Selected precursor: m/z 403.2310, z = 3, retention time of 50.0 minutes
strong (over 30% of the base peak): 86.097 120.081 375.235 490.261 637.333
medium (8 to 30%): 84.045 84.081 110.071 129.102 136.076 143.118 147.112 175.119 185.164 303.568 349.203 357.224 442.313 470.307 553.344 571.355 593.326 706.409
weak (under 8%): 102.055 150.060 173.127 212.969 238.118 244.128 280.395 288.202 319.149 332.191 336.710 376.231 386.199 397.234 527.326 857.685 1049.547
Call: RVTLTFDSLR
Match confidence: almost certain
Mods: none
Molecular formula: C53H90N16O16
Explained intensity: 59%
Cleavages seen: 7 of 9
Source protein: Cubilin (CUBN, F1MKV7)
Organism: Bos taurus
Observed mass: 1206.671 Da
Residues the ladder does not order: R1-T3
Identified fragments: 86.097: immonium L/I, 120.081: b2-NH3++, 175.119: y1, 288.202: y2, 357.224: b3, 375.235: y3, 442.313: a4, 470.307: b4, 490.261: y4, 553.344: b5-H2O, 571.355: b5, 637.333: y5

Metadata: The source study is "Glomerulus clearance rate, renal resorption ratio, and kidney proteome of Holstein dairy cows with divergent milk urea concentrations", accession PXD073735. Taxon: Bos taurus. Sample details: strain: German Holstein; material: kidney cortex and medulla; medium: total mixed ration, 15% crude protein. Peptides were generated by digestion with trypsin. Mass spectrometer: Q Exactive HF.